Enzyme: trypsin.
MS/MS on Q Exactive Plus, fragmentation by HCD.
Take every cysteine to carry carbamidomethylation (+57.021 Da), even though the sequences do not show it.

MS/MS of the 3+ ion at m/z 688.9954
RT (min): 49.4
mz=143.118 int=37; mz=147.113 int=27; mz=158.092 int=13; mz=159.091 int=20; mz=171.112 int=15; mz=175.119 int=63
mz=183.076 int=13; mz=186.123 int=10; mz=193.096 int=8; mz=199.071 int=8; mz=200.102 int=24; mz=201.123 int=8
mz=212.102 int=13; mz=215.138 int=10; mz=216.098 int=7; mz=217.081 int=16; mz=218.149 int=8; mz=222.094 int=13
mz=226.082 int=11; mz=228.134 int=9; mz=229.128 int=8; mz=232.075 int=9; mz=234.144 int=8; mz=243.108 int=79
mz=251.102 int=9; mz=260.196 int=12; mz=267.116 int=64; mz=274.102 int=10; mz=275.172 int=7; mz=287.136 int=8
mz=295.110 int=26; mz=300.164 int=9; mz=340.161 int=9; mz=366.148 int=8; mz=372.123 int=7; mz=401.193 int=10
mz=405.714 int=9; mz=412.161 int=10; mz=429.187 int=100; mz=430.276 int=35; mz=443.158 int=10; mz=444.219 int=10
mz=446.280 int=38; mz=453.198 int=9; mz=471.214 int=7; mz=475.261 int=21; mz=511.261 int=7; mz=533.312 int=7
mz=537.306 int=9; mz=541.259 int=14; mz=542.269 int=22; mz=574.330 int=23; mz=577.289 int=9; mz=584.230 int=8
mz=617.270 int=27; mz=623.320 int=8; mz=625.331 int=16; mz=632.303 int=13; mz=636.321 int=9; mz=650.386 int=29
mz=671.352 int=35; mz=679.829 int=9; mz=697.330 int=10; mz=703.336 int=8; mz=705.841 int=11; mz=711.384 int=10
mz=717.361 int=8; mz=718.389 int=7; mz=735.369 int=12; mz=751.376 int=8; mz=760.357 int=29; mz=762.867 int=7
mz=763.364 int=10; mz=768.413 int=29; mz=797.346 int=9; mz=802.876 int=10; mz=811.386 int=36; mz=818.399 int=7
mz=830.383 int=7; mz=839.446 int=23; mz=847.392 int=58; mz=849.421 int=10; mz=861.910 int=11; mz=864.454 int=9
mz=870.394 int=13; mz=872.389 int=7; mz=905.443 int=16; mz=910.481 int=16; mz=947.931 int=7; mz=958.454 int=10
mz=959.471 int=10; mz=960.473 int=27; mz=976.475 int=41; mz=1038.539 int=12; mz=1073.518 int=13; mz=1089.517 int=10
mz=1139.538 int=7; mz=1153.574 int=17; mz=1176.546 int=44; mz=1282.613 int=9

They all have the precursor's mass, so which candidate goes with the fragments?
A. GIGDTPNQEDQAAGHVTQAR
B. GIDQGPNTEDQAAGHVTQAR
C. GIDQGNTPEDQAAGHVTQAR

The answer is A, GIGDTPNQEDQAAGHVTQAR.

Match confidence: 0.99
Assignments:
143.118	a2
158.092	y1-NH3
171.112	b2
175.119	y1
200.102	internal AAG
228.134	b3
229.128	y2-NH3
274.102	internal GDT
340.161	internal PNQ
475.261	y4
511.261	y10-NH3++
541.259	b6
574.330	y5
577.289	y11++
584.230	internal PNQED
697.330	y13-NH3++
705.841	y13++
711.384	y6
751.376	y7-NH3
762.867	y14++
763.364	y14++ M+1
768.413	y7
802.876	y15-NH3++
811.386	y15++
839.446	y8
861.910	y16++
910.481	y9
947.931	y18++
1038.539	y10
1153.574	y11
1282.613	y12